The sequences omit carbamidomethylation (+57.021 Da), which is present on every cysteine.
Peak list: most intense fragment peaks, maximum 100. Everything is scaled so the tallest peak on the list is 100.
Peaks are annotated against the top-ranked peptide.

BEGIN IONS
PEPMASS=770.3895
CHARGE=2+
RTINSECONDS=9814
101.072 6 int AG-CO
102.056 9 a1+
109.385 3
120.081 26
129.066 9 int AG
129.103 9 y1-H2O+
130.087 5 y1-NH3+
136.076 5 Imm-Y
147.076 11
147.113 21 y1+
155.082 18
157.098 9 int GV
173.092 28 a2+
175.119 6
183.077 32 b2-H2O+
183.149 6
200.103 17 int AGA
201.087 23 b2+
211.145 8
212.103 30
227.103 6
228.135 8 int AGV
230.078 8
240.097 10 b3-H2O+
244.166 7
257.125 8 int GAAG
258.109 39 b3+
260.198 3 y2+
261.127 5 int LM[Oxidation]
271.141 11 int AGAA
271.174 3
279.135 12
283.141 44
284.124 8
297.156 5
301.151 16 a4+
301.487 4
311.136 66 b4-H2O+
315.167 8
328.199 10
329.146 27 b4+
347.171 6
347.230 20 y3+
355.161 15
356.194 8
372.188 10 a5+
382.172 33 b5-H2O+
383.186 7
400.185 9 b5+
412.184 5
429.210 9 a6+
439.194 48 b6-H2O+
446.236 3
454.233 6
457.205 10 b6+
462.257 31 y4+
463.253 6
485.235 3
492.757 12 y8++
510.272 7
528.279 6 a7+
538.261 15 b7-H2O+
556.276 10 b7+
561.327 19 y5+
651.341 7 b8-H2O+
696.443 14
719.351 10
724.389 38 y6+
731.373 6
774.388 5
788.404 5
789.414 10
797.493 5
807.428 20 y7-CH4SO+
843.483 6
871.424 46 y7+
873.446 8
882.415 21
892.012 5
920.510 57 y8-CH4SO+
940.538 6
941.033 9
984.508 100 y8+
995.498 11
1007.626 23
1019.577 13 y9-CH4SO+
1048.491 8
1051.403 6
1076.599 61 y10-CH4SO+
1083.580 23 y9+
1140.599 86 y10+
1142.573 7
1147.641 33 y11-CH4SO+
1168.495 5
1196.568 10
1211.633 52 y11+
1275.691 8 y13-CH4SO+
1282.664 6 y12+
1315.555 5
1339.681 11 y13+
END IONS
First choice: EAGAAGVLM[Oxidation]YVDSLK (confidence 0.99)
Molecular formula: C67H110N16O23S
Matched intensity: 71%
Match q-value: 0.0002
Protein: Transferrin receptor protein 1 (TFRC, A0A8V0YJE5)
Protein positions: 382-396
Organism: Gallus gallus
Order not fixed by the main ion series: E1-A2

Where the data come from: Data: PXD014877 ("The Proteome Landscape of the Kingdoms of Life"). Sample details: organism: Gallus gallus; fraction: high-pH fraction 7. Proteins were digested with trypsin. Fragmentation: HCD; instrument: Q Exactive.